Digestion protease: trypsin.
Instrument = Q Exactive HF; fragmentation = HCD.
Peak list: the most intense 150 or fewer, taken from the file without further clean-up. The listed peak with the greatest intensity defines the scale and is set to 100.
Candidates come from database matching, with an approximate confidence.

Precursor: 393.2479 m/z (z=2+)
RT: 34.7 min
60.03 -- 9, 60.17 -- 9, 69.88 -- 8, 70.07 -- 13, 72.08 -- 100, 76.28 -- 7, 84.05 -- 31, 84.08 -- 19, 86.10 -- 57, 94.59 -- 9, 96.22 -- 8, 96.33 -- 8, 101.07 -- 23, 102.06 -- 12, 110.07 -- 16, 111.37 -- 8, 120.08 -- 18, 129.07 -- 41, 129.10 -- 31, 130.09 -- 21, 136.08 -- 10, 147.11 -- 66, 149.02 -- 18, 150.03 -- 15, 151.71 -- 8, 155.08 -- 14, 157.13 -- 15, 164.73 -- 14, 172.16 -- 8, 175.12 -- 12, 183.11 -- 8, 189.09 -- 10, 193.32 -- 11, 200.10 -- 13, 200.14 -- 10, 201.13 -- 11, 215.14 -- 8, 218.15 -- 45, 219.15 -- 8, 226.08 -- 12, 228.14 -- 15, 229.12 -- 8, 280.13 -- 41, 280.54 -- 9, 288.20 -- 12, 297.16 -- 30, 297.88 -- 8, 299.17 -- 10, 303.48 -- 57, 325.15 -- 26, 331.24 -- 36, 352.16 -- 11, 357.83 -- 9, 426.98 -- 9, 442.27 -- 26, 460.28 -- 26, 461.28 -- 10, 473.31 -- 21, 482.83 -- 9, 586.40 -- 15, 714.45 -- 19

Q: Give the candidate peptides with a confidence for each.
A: {"AGALNLVK": "95%"}

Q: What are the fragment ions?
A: y1 = 147.11, y4 = 473.31, y5 = 586.40, y7 = 714.45, b2 = 129.07, b3 = 200.10, y1-H2O = 129.10, y1-NH3 = 130.09, a2 = 101.07, int(ALN) = 299.17, Imm-V = 72.08, Imm-K-NH3 = 84.08, Imm-L/I = 86.10

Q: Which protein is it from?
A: Ribonuclease Z, mitochondrial (RNaseZ, Q8MKW7), residues 207 to 214.

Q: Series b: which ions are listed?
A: b2 and b3.

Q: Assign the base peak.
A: The signal at m/z 72.08 is annotated Imm-V: the immonium ion of valine.